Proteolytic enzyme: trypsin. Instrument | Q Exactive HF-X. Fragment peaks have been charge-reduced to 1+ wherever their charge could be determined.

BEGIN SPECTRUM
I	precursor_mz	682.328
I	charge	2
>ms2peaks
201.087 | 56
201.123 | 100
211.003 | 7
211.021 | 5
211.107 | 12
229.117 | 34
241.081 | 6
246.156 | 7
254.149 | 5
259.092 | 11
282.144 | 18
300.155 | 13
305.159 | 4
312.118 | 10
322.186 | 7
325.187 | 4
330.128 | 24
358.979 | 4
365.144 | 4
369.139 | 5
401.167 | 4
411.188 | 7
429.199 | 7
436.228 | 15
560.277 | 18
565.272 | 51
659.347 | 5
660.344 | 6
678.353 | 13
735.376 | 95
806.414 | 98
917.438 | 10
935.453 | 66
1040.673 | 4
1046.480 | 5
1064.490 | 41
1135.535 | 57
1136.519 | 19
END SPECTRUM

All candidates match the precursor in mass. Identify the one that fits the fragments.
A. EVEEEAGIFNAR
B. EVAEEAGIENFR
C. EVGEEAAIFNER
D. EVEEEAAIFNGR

B, namely EVAEEAGIENFR. The number of matched b and y ions is 3 for A, 12 for B, 4 for C and 2 for D.

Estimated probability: 0.99
Peak identities:
- 201.087: internal AE
- 201.123: a2
- 211.107: b2-H2O
- 229.117: b2
- 241.081: internal EE-H2O
- 259.092: internal EE
- 282.144: b3-H2O
- 300.155: b3
- 305.159: y2-NH3
- 312.118: internal AEE-H2O
- 322.186: y2
- 330.128: internal AEE
- 401.167: internal AEEA
- 411.188: b4-H2O
- 429.199: b4
- 436.228: y3
- 565.272: y4
- 660.344: y5-H2O
- 678.353: y5
- 735.376: y6
- 806.414: y7
- 917.438: y8-H2O
- 935.453: y8
- 1046.480: y9-H2O
- 1064.490: y9
- 1135.535: y10